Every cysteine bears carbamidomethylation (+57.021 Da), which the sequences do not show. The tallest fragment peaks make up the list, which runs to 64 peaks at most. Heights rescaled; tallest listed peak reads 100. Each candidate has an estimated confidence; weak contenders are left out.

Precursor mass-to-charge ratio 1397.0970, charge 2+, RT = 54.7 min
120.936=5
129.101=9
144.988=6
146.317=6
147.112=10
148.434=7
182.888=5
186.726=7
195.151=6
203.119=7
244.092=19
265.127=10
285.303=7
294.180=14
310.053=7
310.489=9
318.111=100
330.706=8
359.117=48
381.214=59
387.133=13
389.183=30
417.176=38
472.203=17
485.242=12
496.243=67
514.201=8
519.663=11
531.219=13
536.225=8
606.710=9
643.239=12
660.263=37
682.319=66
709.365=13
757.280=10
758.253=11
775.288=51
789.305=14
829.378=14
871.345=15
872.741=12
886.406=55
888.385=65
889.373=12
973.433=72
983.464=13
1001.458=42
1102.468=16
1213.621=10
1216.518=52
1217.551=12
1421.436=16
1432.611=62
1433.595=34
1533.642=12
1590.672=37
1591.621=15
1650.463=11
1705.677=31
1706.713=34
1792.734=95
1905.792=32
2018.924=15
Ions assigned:
147.112	y1
294.180	y2
381.214	y3
496.243	y4
682.319	y5
829.378	y6
886.406	y7
973.433	y8
1102.468	y9
1216.518	y10
1432.611	y12
1533.642	y13
1590.672	y14
1705.677	y15
1792.734	y16
1905.792	y17
2018.924	y18
318.111	b3
417.176	b4
531.219	b5
660.263	b6
775.288	b7
888.385	b8
1001.458	b9
129.101	y1-H2O
514.201	b5-NH3
643.239	b6-NH3
757.280	b7-H2O
758.253	b7-NH3
871.345	b8-NH3
983.464	b9-H2O
389.183	a4
244.092	internal-NE
359.117	internal-NED
472.203	internal-NEDL
Interpretation: ADMVNEDLLSDGTSENESGFWDSFK [near certain, 99%]
Calculated monoisotopic mass: 2792.1759 Da | Precursor error: +1.3 ppm | Bond coverage: 21 of 24 | Protein's organism: Homo sapiens | Observed mass: 2792.179 Da

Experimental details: Derived from Homo sapiens. The protease here was trypsin. Peptides were fragmented with HCD.